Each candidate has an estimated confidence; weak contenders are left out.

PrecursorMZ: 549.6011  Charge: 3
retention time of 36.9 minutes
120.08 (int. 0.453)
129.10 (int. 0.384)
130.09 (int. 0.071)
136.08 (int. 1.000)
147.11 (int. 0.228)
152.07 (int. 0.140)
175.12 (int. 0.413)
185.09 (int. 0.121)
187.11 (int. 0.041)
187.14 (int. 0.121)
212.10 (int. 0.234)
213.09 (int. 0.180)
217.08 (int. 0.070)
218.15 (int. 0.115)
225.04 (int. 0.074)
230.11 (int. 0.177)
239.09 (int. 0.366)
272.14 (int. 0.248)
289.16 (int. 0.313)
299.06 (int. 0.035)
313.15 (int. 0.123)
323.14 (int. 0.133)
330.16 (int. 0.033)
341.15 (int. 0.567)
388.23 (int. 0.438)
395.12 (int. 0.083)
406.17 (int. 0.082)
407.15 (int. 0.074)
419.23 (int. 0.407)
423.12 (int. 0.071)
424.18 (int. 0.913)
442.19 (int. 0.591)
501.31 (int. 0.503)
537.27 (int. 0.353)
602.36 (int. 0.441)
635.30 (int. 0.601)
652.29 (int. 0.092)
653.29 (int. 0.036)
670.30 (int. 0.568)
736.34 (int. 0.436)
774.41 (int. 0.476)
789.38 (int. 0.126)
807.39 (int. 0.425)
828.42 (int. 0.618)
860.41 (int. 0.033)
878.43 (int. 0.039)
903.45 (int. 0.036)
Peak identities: y1-H2O at 129.10, y1-NH3 at 130.09, y1 at 147.11, a2 at 185.09, int(QT-H2O) at 212.10, b2 at 213.09, int(SE) at 217.08, y2 at 218.15, int(QT) at 230.11, a3 at 313.15, b3-H2O at 323.14, b3 at 341.15, y4 at 419.23, b4-H2O at 424.18, b4 at 442.19, b5-H2O at 537.27, y6 at 635.30, b6-H2O at 652.29, b6 at 670.30, y7 at 736.34, y8-H2O at 789.38, y8 at 807.39, y9-H2O at 860.41, y9 at 878.43
Leading candidate: (+26)-EGQTIDVAATSESNAK
Estimated probability: 0.90
Monoisotopic mass: 1645.7795 Da
Precursor error: +1.2 ppm
Intensity explained: 53%
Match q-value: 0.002
Precursor neutral mass: 1645.781 Da

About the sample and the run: The analysed material came from Arabidopsis thaliana. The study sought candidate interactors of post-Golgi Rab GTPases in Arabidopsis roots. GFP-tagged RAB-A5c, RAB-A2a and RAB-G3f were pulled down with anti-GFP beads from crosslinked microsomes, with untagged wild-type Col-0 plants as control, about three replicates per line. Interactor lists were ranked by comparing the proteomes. The sample: strain: Col-0; material: roots; treatment: naphthyl acetic acid; dose: 5 µM; time: 3 days after treatment (17 days growth); medium: 0.3x Murashige and Skoog, 1% sucrose, liquid; extract: anti-GFP co-immunoprecipitation of crosslinked microsomes. Digestion enzyme: trypsin. Instrument | Q Exactive.